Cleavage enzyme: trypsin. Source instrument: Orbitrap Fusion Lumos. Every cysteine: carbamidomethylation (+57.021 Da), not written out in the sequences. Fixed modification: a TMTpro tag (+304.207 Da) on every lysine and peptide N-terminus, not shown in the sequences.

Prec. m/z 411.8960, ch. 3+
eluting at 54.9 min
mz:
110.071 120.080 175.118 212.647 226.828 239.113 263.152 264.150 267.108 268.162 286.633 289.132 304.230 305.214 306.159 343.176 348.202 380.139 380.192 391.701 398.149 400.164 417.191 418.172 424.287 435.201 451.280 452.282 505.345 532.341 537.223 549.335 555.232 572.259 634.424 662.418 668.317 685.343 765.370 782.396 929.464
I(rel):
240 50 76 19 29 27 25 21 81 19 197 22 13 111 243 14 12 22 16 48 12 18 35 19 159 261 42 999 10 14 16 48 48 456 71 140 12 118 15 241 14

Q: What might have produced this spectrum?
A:
1) FPLHEMR: confident

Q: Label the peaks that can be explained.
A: 452.282 b(1) | 572.259 y(4) | 435.201 y(3) | 306.159 y(2) | 782.396 y(6) | 110.071 H immonium | 286.633 y(4)^2+ | 424.287 a(1) | 662.418 b(3) | 685.343 y(5) | 305.214 cleaved tag | 267.108 internal HE | 175.118 y(1) | 634.424 a(3) | 120.080 F immonium | 391.701 y(6)^2+ | 549.335 b(2) | 555.232 y(4)-17 | 417.191 y(3)-18 | 239.113 internal HE-28 | 289.132 y(2)-17 | 380.139 internal HEM-18 | 418.172 y(3)-17 | 380.192 internal LHE | 765.370 y(6)-17 | 343.176 y(5)^2+ | 348.202 internal PLH | 398.149 internal HEM | 668.317 y(5)-17

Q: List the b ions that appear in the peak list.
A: b1, b2 and b3.

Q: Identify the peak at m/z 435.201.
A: Assignment for m/z 435.201: y(3), i.e. the last 3 residues (EMR), charge 1+.

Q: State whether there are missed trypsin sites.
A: There are none.